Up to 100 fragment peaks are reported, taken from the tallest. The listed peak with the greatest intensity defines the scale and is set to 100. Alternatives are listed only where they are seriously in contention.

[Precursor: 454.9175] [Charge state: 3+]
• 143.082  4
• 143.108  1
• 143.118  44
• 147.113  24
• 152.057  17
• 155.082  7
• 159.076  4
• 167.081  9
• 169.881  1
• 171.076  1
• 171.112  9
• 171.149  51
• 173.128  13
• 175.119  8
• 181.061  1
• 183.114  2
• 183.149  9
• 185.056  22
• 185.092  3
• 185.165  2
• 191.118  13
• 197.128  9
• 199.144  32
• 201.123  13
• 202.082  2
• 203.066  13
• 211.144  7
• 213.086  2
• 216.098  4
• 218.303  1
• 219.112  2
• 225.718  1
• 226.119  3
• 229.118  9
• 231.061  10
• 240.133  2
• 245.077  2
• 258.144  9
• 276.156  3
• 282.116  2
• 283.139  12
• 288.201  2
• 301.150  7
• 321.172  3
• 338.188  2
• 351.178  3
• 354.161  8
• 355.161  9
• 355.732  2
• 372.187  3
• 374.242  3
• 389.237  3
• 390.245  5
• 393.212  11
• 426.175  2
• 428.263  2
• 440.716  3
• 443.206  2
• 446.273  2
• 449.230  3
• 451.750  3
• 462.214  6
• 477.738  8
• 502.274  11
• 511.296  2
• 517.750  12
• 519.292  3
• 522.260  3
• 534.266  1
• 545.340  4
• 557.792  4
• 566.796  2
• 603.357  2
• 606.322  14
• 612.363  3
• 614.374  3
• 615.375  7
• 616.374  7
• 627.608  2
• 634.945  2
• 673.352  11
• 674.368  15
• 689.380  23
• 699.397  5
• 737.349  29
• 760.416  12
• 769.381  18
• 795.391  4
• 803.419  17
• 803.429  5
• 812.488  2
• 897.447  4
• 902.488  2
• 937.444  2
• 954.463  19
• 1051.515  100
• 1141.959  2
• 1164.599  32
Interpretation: VVLPGQYSESRK
Match probability: 0.99
Other possibilities: nothing close
Modified residues: none; Elemental formula: C60H99N17O19; Calculated mass: 1361.7303 Da; Precursor error: +0.3 ppm; Share of listed intensity explained: 40%; Backbone bonds with an ion: 9 of 11; Order not fixed by the main ion series: S10-R11
Ion assignments: y9 1051.515, a2 171.149, b2 199.144, y10 1164.599, y1 147.113, y8 954.463, y6 769.381, y5 606.322, PGQ internal 283.139, y9-NH3++ 517.750, y8++ 477.738, y3 390.245, y7 897.447, y7-NH3++ 440.716, y9+++ 351.178, y4 519.292, y7++ 449.230, y8-NH3 937.444

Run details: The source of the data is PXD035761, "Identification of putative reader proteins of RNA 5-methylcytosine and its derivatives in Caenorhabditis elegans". The sample was sourced from Caenorhabditis elegans. Experimental condition: material: whole worm lysate, RNA bait pulldown; time: gravid adult; medium: NGM plates with E. coli HB101. The enzyme used for digestion was trypsin. Run on Q Exactive. Charge deconvolution was applied to those fragments whose charge was readable.